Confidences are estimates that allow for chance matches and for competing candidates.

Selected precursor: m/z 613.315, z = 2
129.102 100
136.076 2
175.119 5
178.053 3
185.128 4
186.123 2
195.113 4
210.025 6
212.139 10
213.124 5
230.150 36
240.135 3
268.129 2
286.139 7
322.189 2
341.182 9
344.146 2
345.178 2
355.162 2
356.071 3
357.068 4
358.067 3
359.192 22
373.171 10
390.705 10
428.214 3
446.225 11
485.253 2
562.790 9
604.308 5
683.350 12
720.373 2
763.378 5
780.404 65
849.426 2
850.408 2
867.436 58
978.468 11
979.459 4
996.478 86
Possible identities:
* TKESPPTYFR, secure
Modified residues: none; Molecular formula: C56H84N14O17; Monoisotopic mass: 1224.6139 Da; Intensity explained: 71%; Neutral mass: 1224.615 Da; Stretches of unproven order: P6-T7
Peak annotations:
| m/z | ion |
|---|---|
| 136.08 | immonium Y |
| 175.12 | y1+ |
| 195.11 | PP internal |
| 212.14 | b2-H2O+ |
| 213.12 | b2-NH3+ |
| 230.15 | b2+ |
| 322.19 | y2+ |
| 341.18 | b3-H2O+ |
| 345.18 | KES internal |
| 359.19 | b3+ |
| 390.71 | y6++ |
| 428.21 | b4-H2O+ |
| 446.23 | b4+ |
| 485.25 | y3+ |
| 562.79 | y9++ |
| 604.31 | parent-H2O++ |
| 683.35 | y5+ |
| 763.38 | y6-NH3+ |
| 780.40 | y6+ |
| 849.43 | y7-H2O+ |
| 850.41 | y7-NH3+ |
| 867.44 | y7+ |
| 978.47 | y8-H2O+ |
| 979.46 | y8-NH3+ |
| 996.48 | y8+ |

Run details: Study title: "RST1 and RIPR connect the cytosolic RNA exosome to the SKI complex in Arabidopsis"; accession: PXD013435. The sample was obtained from Arabidopsis thaliana. Sample details: strain: Col-0; material: flower buds. Cleaved with trypsin. The instrument in this experiment was Q Exactive.